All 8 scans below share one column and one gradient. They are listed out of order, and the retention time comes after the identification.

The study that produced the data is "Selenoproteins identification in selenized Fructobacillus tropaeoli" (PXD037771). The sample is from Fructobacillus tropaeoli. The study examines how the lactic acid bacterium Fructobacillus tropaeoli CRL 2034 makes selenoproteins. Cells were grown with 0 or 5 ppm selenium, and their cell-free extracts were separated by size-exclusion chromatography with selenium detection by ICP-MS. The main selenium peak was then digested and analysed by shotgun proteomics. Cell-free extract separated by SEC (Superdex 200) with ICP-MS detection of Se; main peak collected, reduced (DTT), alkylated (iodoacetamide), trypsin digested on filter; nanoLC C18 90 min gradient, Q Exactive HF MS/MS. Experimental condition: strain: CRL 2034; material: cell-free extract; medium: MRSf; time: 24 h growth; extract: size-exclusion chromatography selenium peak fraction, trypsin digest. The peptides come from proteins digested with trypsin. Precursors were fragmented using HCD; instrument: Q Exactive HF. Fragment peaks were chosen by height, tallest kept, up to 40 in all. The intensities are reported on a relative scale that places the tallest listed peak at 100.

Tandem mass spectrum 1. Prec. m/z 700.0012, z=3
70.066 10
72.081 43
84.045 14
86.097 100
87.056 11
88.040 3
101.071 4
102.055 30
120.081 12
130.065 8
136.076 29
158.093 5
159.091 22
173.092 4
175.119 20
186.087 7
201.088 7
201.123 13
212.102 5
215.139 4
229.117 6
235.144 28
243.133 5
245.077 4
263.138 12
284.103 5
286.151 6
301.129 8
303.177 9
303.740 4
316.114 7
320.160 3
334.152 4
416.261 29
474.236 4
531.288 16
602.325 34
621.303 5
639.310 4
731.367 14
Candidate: VYGTAFWNAEDLEADLQR
Confidence: confident
Annotated peaks: 86.097 immonium L/I, 72.081 immonium V, 602.325 y5+, 102.055 immonium E, 416.261 y3+, 136.076 immonium Y, 235.144 a2+, 159.091 immonium W, 175.119 y1+, 531.288 y4+, 731.367 y6+, 84.045 immonium E-H2O, 201.123 int. DL-CO, 120.081 immonium F, 263.138 b2+, 87.056 immonium N, 303.177 y2+, 301.129 int. WN, 186.087 int. NA, 201.088 int. AE, 316.114 int. AED, 286.151 y2-NH3+, 229.117 int. DL, 158.093 y1-NH3+, 243.133 int. LE, 621.303 b6-H2O+, 334.152 int. FW, 245.077 int. ED, 215.139 int. LE-CO, 474.236 b5-H2O+, 639.310 b6+, 101.071 immonium Q, 173.092 int. TA, 88.040 immonium D, 320.160 b3+
Elution time: 64.5 minutes

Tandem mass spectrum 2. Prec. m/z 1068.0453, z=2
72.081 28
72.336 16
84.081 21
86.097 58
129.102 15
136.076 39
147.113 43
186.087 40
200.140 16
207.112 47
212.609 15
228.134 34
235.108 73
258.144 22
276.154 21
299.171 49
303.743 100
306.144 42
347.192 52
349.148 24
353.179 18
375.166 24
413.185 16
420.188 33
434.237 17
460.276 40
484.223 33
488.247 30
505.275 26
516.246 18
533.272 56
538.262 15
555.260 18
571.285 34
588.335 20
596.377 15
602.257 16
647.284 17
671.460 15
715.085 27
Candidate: AYANLMAQLDLNQTQLAEK
Confidence: confident
Annotated peaks: 235.108 b2+, 86.097 immonium L/I, 533.272 b5+, 347.192 y3+, 299.171 int. ANL, 207.112 a2+, 147.113 y1+, 306.144 b3+, 186.087 int. AN, 460.276 y4+, 136.076 immonium Y, 228.134 int. NL, 420.188 b4+, 505.275 a5+, 349.148 int. YAN, 258.144 y2-H2O+, 276.154 y2+, 84.081 immonium K-NH3, 588.335 y5+, 516.246 b5-NH3+, 647.284 b6-NH3+, 200.140 int. NL-CO, 129.102 y1-H2O+
Elution time: 59.4 minutes

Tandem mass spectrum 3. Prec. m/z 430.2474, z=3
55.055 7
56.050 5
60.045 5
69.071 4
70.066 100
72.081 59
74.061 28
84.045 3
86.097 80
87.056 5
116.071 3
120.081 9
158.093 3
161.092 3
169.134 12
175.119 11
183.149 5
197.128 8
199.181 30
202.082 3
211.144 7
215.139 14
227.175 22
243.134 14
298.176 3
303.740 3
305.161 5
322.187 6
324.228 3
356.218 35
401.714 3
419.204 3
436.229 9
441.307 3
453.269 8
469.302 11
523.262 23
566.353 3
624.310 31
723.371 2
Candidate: IIELPVTSNFR
Confidence: confident
Annotated peaks: 70.066 immonium P, 86.097 immonium L/I, 72.081 immonium V, 356.218 b3+, 624.310 y5+, 199.181 a2+, 74.061 immonium T, 523.262 y4+, 227.175 b2+, 215.139 int. IE-CO, 243.134 int. IE, 169.134 int. PV-CO, 175.119 y1+, 469.302 b4+, 436.229 y3+, 120.081 immonium F, 453.269 int. IELP, 197.128 int. PV, 211.144 int. LP, 322.187 y2+, 183.149 int. LP-CO, 60.045 immonium S, 87.056 immonium N, 305.161 y2-NH3+, 441.307 a4+, 401.714 y7-H2O++, 419.204 y3-NH3+, 566.353 b5+, 158.093 y1-NH3+, 84.045 immonium E-H2O, 298.176 int. PVT, 202.082 int. SN, 723.371 y6+
Elution time: 55.4 minutes

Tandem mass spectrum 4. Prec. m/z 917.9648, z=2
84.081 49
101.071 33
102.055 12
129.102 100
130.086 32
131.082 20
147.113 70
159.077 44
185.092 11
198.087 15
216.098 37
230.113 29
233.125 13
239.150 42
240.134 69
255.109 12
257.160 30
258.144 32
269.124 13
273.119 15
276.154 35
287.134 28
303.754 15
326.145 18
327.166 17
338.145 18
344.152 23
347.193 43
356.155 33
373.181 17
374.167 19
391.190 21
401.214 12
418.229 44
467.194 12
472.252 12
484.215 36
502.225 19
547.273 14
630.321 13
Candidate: SAAGSQKPYPSLTEAAEK
Confidence: confident
Annotated peaks: 129.102 y1-H2O+, 147.113 y1+, 84.081 immonium K-NH3, 418.229 y4+, 159.077 b2+, 347.193 y3+, 216.098 int. SQ, 484.215 b6-H2O+, 276.154 y2+, 101.071 immonium Q, 356.155 b5-H2O+, 130.086 y1-NH3+, 258.144 y2-H2O+, 257.160 int. QK, 230.113 b3+, 287.134 b4+, 131.082 a2+, 374.167 b5+, 502.225 b6+, 198.087 int. SQ-H2O, 273.119 int. GSQ, 547.273 y5+, 269.124 b4-H2O+, 630.321 b7+, 255.109 int. GSQ-H2O, 401.214 int. GSQK, 102.055 immonium E, 185.092 int. PS
Elution time: 33.4 minutes

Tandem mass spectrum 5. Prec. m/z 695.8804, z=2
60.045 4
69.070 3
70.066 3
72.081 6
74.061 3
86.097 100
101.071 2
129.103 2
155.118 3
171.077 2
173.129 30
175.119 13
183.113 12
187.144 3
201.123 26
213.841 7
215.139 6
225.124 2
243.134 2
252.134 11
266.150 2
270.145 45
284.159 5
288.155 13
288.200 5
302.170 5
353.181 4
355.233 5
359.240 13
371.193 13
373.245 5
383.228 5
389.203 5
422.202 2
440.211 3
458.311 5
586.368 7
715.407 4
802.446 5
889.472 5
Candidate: ISSLTSSEQVALR
Confidence: confident
Annotated peaks: 86.097 immonium L/I, 270.145 b3-H2O+, 173.129 a2+, 201.123 b2+, 288.155 b3+, 359.240 y3+, 175.119 y1+, 183.113 b2-H2O+, 586.368 y5+, 72.081 immonium V, 215.139 int. LT, 802.446 y7+, 284.159 int. SLT-H2O, 288.200 y2+, 458.311 y4+, 302.170 int. SLT, 389.203 int. SSLT, 383.228 b4-H2O+, 889.472 y8+, 715.407 y6+, 60.045 immonium S, 74.061 immonium T, 187.144 int. LT-CO, 101.071 immonium Q
Elution time: 41.1 minutes

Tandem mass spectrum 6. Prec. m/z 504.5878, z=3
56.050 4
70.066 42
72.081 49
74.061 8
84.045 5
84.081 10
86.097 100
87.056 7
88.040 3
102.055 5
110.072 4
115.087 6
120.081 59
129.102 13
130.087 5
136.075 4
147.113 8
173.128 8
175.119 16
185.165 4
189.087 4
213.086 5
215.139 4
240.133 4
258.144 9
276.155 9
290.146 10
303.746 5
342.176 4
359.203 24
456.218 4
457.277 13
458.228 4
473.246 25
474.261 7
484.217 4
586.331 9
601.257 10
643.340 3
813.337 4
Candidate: AEREDPDLLNPSR
Confidence: confident
Annotated peaks: 86.097 immonium L/I, 70.066 immonium P, 473.246 y4+, 359.203 y3+, 175.119 y1+, 601.257 b5+, 586.331 y5+, 87.056 immonium N, 213.086 int. DP, 102.055 immonium E, 84.045 immonium E-H2O, 456.218 y4-NH3+, 813.337 b7+, 342.176 y3-NH3+, 88.040 immonium D
Elution time: 34.4 minutes

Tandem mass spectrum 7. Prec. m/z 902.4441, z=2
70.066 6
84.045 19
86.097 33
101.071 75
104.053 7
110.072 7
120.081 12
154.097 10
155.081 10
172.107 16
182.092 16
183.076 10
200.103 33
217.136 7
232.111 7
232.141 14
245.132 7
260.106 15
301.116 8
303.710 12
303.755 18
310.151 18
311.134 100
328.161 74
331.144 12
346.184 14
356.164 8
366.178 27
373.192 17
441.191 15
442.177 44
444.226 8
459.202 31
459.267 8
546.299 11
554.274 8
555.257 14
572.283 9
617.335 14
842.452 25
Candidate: QAQMIFQDPQASLNGR
Confidence: confident
Annotated peaks: 311.134 b3-NH3+, 101.071 a1+, 328.161 b3+, 442.177 b4-NH3+, 200.103 b2+, 86.097 immonium L/I, 459.202 b4+, 842.452 y8+, 84.045 immonium Q-NH3, 310.151 b3-H2O+, 373.192 int. QMI, 182.092 b2-H2O+, 172.107 a2+, 441.191 b4-H2O+, 260.106 int. QM, 232.141 y2+, 346.184 y3+, 617.335 y6+, 555.257 b5-NH3+, 120.081 immonium F, 331.144 int. AQM, 546.299 y5+, 183.076 b2-NH3+, 572.283 b5+, 459.267 y4+, 444.226 int. AQMI, 554.274 b5-H2O+, 232.111 int. QM-CO, 217.136 int. MI-CO, 245.132 int. MI, 104.053 immonium M, 70.066 immonium P
Elution time: 48.7 minutes

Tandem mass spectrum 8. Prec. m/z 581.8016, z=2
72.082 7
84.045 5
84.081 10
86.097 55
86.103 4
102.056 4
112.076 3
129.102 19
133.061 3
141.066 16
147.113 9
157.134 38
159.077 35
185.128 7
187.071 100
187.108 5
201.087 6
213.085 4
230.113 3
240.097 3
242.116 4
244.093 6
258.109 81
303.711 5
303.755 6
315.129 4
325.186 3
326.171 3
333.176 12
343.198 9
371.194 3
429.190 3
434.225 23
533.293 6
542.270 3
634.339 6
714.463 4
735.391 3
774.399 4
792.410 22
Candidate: GEAIGTTVTGEK
Confidence: confident
Annotated peaks: 187.071 b2+, 258.109 b3+, 86.097 immonium L/I, 157.134 int. AI-CO, 159.077 a2+, 434.225 y4+, 792.410 y8+, 129.102 y1-H2O+, 333.176 y3+, 84.081 immonium K-NH3, 147.113 y1+, 343.198 a4+, 72.082 immonium V, 185.128 int. AI, 634.339 y6+, 533.293 y5+, 201.087 int. EA, 84.045 immonium E-H2O, 102.056 immonium E, 774.399 y8-H2O+, 735.391 y7+, 230.113 a3+, 240.097 b3-H2O+, 371.194 b4+
Elution time: 29.9 minutes